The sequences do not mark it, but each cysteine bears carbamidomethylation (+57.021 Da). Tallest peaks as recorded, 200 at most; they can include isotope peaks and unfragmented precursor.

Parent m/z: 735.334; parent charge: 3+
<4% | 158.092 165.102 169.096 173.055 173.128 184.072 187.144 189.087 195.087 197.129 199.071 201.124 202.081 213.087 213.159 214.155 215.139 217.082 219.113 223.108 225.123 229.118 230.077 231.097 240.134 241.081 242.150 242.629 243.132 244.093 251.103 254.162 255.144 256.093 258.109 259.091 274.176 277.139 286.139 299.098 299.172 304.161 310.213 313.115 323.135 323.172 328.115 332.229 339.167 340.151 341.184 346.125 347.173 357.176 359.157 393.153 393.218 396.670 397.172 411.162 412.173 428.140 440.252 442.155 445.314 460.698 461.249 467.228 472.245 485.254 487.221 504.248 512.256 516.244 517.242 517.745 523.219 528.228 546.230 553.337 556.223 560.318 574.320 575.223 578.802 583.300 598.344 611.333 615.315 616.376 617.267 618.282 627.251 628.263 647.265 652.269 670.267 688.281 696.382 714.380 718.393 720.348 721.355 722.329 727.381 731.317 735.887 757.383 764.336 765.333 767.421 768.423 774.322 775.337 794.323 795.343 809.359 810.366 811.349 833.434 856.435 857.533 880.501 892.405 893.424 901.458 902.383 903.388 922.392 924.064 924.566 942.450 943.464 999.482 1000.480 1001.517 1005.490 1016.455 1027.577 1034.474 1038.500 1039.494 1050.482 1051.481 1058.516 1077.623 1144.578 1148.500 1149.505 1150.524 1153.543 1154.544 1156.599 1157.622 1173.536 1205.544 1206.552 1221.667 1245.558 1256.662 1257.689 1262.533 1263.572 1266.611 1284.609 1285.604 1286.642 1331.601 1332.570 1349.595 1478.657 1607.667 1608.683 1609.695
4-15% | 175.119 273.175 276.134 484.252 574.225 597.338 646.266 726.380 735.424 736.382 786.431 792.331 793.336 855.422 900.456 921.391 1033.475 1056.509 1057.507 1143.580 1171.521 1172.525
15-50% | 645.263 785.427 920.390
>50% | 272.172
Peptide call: HGTDYAFQLDGGSEELPDPR, probability 99%
Modified residues: none | Molecular formula: C95H138N26O35 | Theoretical neutral mass: 2202.9818 Da | Bonds covered: 16 of 19 | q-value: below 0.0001 | Protein: Malto-oligosyltrehalose trehalohydrolase (treZ, Q0RNX1) | Species: Frankia alni | Order not shown by the fragments: H1-G2, T3-D4, P17-D18
Fragment matches: 175.119 y1, 272.172 y2, 484.252 y4, 242.629 y4^2, 597.338 y5, 299.172 y5^2, 726.380 y6, 855.422 y7, 942.450 y8, 999.482 y9, 1171.521 y11, 1284.609 y12, 195.087 b2, 411.162 b4, 574.225 b5, 645.263 b6, 323.135 b6^2, 792.331 b7, 396.670 b7^2, 920.390 b8, 460.698 b8^2, 1033.475 b9, 1148.500 b10, 1262.533 b12, 1607.667 b15, 158.092 y1-NH3, 254.162 y2-H2O, 255.144 y2-NH3, 467.228 y4-NH3, 393.153 b4-H2O, 627.251 b6-H2O, 774.322 b7-H2O, 902.383 b8-H2O, 1016.455 b9-NH3, 546.230 a5, 617.267 a6, 764.336 a7, 173.055 internal-DG, 184.072 internal-GGS-H2O, 189.087 internal-TD-CO, 199.071 internal-TD-H2O, 201.124 internal-LD-CO, 202.081 internal-GGS, 213.087 internal-PD, 214.155 internal-QL-CO, 215.139 internal-EL-CO, 217.082 internal-TD, 219.113 internal-AF, 225.123 internal-EL-H2O, 229.118 internal-LD, 230.077 internal-DGG, 231.097 internal-EE-CO, 241.081 internal-EE-H2O, 242.150 internal-QL, 243.132 internal-EL, 259.091 internal-EE, 276.134 internal-FQ, 286.139 internal-LDG, 328.115 internal-SEE-H2O, 346.125 internal-SEE, 347.173 internal-AFQ, 357.176 internal-QLD, 504.248 internal-FQLD, 273.175 y2 isotope, 274.176 y2 2nd isotope, 277.139 internal-FQ isotope, 397.172 b7^2 isotope, 485.254 y4 isotope, 598.344 y5 isotope, 646.266 b6 isotope, 647.265 b6 2nd isotope, 727.381 y6 isotope, 765.333 a7 isotope, 793.336 b7 isotope, 903.388 b8-H2O isotope, 921.391 b8 isotope, 922.392 b8 2nd isotope, 1000.480 y9 isotope, 1034.474 b9 isotope, 1149.505 b10 isotope, 1172.525 y11 isotope, 1173.536 y11 2nd isotope, 1285.604 y12 isotope, 1608.683 b15 isotope, 1609.695 b15 2nd isotope

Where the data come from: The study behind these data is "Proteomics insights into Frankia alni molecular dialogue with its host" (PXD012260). The sample comes from Frankia alni ACN14a. Experimental condition: strain: ACN14a. The protein sample was treated with trypsin for digestion. Measured on Q Exactive.